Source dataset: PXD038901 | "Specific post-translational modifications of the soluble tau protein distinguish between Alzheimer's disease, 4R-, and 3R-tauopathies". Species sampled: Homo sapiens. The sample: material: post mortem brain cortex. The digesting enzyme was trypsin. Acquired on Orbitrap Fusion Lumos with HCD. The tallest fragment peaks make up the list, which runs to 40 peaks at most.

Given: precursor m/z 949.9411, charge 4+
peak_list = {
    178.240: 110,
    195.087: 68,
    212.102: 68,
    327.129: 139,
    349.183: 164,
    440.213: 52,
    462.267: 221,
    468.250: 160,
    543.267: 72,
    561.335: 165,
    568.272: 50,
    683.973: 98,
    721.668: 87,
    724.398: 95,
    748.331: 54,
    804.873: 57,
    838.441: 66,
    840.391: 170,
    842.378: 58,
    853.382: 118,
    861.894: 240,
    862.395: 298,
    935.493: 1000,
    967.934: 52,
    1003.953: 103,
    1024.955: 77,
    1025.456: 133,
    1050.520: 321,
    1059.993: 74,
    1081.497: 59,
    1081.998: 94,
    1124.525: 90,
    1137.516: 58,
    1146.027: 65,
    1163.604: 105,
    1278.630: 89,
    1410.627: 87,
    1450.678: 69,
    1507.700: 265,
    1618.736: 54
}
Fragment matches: 349.183 y3 +SSR, 462.267 y4 +L, 561.335 y5 +V, 724.398 y6 +Y, 838.441 y7 +N, 935.493 y8 +P, 468.250 y8²⁺, 1050.520 y9 +D, 1163.604 y10 +L, 1278.630 y11 +D, 1450.678 y13 +GD, 1507.700 y14 +G, 195.087 b2 +HG, 543.267 b5 +GYK, 842.378 b8 +PSD, 748.331 b13²⁺, 804.873 b14²⁺ +L, 861.894 b15²⁺ +N, 967.934 b17²⁺ +PD, 1024.955 b18²⁺ +N, 1081.497 b19²⁺ +L, 853.382 b15-NH3²⁺, 212.102 internal NP, 327.129 internal NPD, 440.213 internal DLNP, 568.272 internal PDNLQ, 862.395 b15²⁺ isotope, 1025.456 b18²⁺ isotope, 1081.998 b19²⁺ isotope
Rank 1: HGGYKPSDEHK(carb)TDLNPDNLQGGDDLDPNYVLSSR, 80%
Precursor neutral mass: 3795.735 Da